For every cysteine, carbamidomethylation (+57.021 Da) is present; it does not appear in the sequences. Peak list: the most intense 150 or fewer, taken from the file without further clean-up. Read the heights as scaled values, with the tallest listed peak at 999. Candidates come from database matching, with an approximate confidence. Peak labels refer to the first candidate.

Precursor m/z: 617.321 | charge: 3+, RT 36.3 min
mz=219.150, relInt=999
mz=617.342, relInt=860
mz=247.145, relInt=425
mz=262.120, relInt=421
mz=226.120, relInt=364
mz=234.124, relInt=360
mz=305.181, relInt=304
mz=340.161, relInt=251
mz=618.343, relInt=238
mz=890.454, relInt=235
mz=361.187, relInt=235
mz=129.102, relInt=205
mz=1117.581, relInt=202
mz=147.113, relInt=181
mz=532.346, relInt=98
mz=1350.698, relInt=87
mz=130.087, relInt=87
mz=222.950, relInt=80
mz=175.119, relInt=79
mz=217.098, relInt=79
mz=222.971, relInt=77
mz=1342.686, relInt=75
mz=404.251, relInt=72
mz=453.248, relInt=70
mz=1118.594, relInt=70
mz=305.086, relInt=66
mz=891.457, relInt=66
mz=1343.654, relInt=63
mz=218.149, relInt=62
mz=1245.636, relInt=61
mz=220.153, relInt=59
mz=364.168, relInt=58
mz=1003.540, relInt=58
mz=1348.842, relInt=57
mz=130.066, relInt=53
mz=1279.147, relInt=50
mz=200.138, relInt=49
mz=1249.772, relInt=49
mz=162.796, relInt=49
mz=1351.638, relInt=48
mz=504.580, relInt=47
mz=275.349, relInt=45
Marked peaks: 147.113 y1 +K, 218.149 y2 +A, 305.181 y3 +S, 404.251 y4 +V, 532.346 y5 +K, 890.454 y8 +DQD, 1003.540 y9 +I, 1117.581 y10 +N, 1245.636 y11 +Q, 1342.686 y12 +P, 247.145 b2 +VF, 361.187 b3 +N, 129.102 y1-18, 130.087 y1-17, 200.138 y2-18, 219.150 a2, 226.120 PQ internal, 234.124 FN-28 internal, 262.120 FN internal, 340.161 PQN internal, 453.248 PQNI internal, 220.153 a2 M+1, 891.457 y8 M+1, 1118.594 y10 M+1
Peptide candidates:
  VFNFPQNIDQDKVSAK 99%
Elemental formula: C83H128N22O26
Intensity explained: 71%
Cleavages seen: 12 of 15
From protein: SHSP domain-containing protein (SMACR_09240, A0A8S8ZPG0)
Taxon: Sordaria macrospora
Residues whose order the peaks leave open: V1-F2, D9-D11

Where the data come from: The analysed material came from Sordaria macrospora. Experimental condition: genotype: wild type; medium: SWG medium. Protease: trypsin. Data were collected with HCD fragmentation on Q Exactive HF.